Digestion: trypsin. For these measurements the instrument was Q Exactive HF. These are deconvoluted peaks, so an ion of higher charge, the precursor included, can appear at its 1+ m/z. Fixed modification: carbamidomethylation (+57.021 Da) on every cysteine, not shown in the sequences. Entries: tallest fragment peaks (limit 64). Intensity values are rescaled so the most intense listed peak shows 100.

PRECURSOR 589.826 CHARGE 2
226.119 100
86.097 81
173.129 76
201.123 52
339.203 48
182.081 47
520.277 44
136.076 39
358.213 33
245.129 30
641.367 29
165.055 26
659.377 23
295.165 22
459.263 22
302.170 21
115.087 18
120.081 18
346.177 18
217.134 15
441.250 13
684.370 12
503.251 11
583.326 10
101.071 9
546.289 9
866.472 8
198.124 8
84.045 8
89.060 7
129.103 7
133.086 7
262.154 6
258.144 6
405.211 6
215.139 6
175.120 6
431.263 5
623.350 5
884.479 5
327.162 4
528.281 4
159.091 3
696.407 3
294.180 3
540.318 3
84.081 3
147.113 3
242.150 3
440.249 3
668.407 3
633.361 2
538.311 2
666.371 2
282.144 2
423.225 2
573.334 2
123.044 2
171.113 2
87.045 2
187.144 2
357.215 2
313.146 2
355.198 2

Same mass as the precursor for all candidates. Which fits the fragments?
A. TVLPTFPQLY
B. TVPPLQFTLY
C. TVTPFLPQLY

Chosen: C (TVTPFLPQLY). Matched ions (b and y): 7 for A, 4 for B and 10 for C.

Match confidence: high
Assigned peaks:
182.081: y1
295.165: y2
423.225: y3
520.277: y4
633.361: y5
201.123: b2
302.170: b3
546.289: b5
659.377: b6
884.479: b8
405.211: y3-H2O
503.251: y4-NH3
528.281: b5-H2O
641.367: b6-H2O
866.472: b8-H2O
173.129: a2
198.124: internal-PQ-CO
217.134: internal-PF-CO
226.119: internal-PQ
242.150: internal-QL
245.129: internal-PF
339.203: internal-LPQ
346.177: internal-TPF
358.213: internal-PFL
459.263: internal-TPFL
583.326: internal-PFLPQ
696.407: internal-PFLPQL
84.045: immonium Q-NH3
86.097: immonium L/I
101.071: immonium Q
120.081: immonium F
136.076: immonium Y